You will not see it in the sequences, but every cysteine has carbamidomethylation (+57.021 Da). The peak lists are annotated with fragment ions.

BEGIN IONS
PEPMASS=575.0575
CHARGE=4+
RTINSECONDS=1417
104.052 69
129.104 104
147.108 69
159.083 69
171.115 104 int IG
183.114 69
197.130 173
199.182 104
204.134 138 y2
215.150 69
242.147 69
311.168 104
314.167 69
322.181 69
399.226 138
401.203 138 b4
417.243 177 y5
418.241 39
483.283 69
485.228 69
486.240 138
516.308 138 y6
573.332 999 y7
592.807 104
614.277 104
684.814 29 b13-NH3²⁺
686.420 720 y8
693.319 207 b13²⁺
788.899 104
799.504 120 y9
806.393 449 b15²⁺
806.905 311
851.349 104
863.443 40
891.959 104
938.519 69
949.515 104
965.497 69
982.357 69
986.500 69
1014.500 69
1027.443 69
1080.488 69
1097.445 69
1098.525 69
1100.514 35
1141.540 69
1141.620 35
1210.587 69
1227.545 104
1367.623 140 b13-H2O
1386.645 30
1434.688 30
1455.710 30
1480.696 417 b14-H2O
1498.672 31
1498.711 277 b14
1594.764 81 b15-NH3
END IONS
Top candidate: SALEACHKGWGTSIIIGVAAAGK
Assignment confidence: 90%
Modifications: only the fixed ones; Elemental formula: C101H165N29O30S; Error: +0.5 ppm; Backbone bonds with an ion: 8 of 22; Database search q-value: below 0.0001; Order taken from the database: S1-E4, A5-S13, G22-K23

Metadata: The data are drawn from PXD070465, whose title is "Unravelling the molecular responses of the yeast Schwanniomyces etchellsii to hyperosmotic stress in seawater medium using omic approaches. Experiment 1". Recorded for this sample: organism: Schwanniomyces etchellsii; strain: CECT 11406; material: yeast cells. Cleavage enzyme: trypsin. The mass spectrometer used for acquisition was TripleTOF 6600+.